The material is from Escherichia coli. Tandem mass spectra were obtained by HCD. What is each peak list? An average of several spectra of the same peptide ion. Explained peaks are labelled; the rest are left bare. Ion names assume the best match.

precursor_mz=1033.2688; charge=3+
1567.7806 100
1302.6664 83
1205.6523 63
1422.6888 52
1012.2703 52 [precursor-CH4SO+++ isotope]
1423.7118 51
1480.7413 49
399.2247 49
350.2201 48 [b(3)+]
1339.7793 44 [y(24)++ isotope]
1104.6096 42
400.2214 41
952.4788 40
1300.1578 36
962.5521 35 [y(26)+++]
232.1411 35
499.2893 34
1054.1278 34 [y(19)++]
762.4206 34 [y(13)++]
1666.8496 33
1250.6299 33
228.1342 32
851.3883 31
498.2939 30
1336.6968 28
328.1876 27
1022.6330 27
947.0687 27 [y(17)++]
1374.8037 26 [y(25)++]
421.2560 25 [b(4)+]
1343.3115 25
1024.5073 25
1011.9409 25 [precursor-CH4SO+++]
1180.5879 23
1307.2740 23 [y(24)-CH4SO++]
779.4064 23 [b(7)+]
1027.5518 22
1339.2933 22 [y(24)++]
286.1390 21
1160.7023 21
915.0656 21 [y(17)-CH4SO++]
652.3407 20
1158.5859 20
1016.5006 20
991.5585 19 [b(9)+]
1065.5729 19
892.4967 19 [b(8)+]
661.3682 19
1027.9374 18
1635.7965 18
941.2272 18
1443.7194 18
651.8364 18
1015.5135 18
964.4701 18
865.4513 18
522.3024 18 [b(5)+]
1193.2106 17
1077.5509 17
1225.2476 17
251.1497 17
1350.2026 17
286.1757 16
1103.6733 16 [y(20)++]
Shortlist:
1) VLHATQELVTLGLAKPILIGRPNVIEM(ox)R	good
Modifications: oxidation on M27
Theoretical neutral mass: 3096.7845 Da
Bond coverage: 9 of 27
Source protein: NADP-dependent malic enzyme (maeB, P76558)
Location: 455-482
Protein's organism: Escherichia coli